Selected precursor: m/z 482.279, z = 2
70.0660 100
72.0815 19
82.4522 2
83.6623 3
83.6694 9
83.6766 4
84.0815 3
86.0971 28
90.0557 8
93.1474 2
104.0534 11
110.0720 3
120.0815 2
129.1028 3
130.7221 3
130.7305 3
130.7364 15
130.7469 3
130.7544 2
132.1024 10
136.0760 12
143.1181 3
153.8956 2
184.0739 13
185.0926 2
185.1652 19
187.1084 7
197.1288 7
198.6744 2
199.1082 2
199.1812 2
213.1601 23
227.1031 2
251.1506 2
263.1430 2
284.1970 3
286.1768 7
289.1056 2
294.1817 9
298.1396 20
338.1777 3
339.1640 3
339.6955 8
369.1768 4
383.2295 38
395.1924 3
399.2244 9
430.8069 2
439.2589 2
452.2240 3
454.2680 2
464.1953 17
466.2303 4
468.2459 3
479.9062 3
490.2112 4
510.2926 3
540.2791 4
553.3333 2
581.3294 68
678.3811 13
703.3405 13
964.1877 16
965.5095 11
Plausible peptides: {"VLAPEAPPVA": 0.99}
Molecular formula: C45H74N10O13
Theoretical neutral mass: 962.5437 Da
Explained intensity: 62%
Precursor neutral mass: 962.543 Da
Residues the ladder does not order: V1-L2, P4-E5, P8-V9
Labelled peaks: 70.0660 = Imm-P, 72.0815 = Imm-V, 86.0971 = Imm-L/I, 90.0557 = y1+, 185.1652 = a2+, 197.1288 = internal-PV, 199.1082 = internal-PE-CO, 213.1601 = b2+, 227.1031 = internal-PE, 284.1970 = b3+, 286.1768 = y3+, 294.1817 = internal-PPV, 298.1396 = internal-APE, 369.1768 = internal-APEA, 383.2295 = y4+, 395.1924 = internal-PEAP, 454.2680 = y5+, 510.2926 = b5+, 553.3333 = a6+, 581.3294 = b6+, 678.3811 = b7+

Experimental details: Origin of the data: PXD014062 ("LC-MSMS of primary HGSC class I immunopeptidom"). Source species: Homo sapiens. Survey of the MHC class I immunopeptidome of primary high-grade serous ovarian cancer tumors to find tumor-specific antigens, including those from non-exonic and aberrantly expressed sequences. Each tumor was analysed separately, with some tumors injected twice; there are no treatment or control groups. Conditions of this sample: material: ovarian tumor tissue; clinical group: high-grade serous ovarian carcinoma; extract: MHC class I immunoprecipitated peptides (W6/32). Proteolytic digestion was not part of the sample preparation. Spectrometer: Q Exactive HF.